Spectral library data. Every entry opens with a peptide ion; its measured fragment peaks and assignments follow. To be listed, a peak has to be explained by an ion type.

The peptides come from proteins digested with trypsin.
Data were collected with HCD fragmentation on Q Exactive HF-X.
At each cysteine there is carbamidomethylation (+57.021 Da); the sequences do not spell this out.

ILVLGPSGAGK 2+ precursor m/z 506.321
129.104 67 y1-H2O
130.088 23 y1-NH3
147.115 36 y1
186.090 22 GAG internal
199.183 80 a2
204.137 15 y2
227.179 100 b2
326.249 26 b3
516.286 26 y6
573.307 82 y7
686.394 58 y8
785.464 62 y9
898.552 9 y10
ID confidence: 99%

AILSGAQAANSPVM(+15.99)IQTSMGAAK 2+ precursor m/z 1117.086
147.115 11 y1
157.135 14 a2
185.131 31 b2
218.153 16 y2
298.216 14 b3
329.186 12 y4-NH3
344.164 19 SGAQ internal
346.214 39 y4
442.273 11 b5
477.255 17 y5
485.315 11 a6
513.311 38 b6
564.288 29 y6
641.373 29 b7
665.339 33 y7
712.409 43 b8
765.439 14 b9-H2O
783.452 29 b9
793.399 32 y8
897.491 16 b10
906.487 22 y9
984.525 32 b11
989.518 12 y10-CH4SO
1053.515 43 y10
1108.081 10 precursor-H2O^2
1185.647 32 y12-CH4SO
1249.643 100 y12
1336.683 51 y13
1386.728 18 y14-CH4SO
1433.689 10 y14-NH3
1450.727 56 y14
1521.758 54 y15
1528.796 13 y16-CH4SO
1592.803 37 y16
ID confidence: 99%